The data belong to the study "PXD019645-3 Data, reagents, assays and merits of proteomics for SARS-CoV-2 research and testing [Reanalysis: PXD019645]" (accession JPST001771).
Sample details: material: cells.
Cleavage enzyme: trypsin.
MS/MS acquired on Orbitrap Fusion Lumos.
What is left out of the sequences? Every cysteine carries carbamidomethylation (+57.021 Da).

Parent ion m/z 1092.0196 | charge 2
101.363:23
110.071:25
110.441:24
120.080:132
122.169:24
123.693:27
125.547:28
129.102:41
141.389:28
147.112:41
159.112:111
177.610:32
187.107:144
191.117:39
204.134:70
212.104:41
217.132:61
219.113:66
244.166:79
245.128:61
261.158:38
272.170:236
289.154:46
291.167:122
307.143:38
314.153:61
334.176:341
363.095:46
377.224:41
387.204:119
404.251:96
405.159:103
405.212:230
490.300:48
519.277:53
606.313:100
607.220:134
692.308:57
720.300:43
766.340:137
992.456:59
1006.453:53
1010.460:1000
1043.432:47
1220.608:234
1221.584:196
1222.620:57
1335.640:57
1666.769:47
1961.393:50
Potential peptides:
1) SVFALSNEDPLPFCSDLSGK	99%
PTMs: only the fixed ones
Error: -0.3 ppm
Backbone bonds with an ion: 13 of 19
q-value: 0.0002
Precursor neutral mass: 2182.025 Da
Ion assignments:
120.080  imm(F)
129.102  y1-H2O
147.112  y1
159.112  a2
187.107  b2
191.117  internal FA-CO
204.134  y2
217.132  internal PF-CO
219.113  internal FA
245.128  internal PF
291.167  y3
334.176  b3
363.095  internal CSD
387.204  b4-H2O
404.251  y4
405.159  internal PFC
405.212  b4
519.277  y5
606.313  y6
607.220  internal PFCSD
720.300  internal PFCSDL
766.340  y7
992.456  y9-H2O
1010.460  y9
1220.608  y11
1335.640  y12